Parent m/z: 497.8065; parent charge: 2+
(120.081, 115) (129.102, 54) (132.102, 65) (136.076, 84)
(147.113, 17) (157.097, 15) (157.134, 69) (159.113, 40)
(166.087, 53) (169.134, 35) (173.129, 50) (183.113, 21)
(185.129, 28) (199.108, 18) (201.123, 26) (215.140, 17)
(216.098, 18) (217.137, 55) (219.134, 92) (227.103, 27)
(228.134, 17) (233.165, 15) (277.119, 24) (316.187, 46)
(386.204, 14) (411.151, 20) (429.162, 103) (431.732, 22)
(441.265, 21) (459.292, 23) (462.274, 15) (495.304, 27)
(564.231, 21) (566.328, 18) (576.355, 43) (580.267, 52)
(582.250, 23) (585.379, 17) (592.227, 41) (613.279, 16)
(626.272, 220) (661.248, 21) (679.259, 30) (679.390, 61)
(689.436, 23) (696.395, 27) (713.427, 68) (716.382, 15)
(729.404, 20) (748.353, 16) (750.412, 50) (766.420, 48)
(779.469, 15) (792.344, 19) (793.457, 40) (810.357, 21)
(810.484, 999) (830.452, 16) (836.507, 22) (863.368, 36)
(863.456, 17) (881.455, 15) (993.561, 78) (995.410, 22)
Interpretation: IAPQRIPSL
How sure: almost certain
Lower-ranked matches: -
Mods: none; Elemental formula: C45H79N13O12; Monoisotopic mass: 993.5971 Da; Precursor error: +1.3 ppm; Cleavages seen: 7 of 8; Species: Homo sapiens; Order not fixed by the main ion series: R5-I6
Annotated peaks: y(7) 810.484 | y(2) 219.134 | a(2) 157.134 | y(6) 713.427 | y(1) 132.102 | internal PQRIPS 679.390 | y(3) 316.187 | y(7)-17 793.457 | b(2) 185.129 | internal PQRI 495.304 | y(2)-18 201.123 | y(8)^2 441.265 | y(5) 585.379

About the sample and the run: organism=Homo sapiens. Recorded for this sample: material: primary tumor tissue (colon); clinical group: colorectal adenocarcinoma; extract: HLA class I peptides (W6/32 immunoprecipitation). Protease digestion: not performed. Which instrument? Orbitrap Ascend.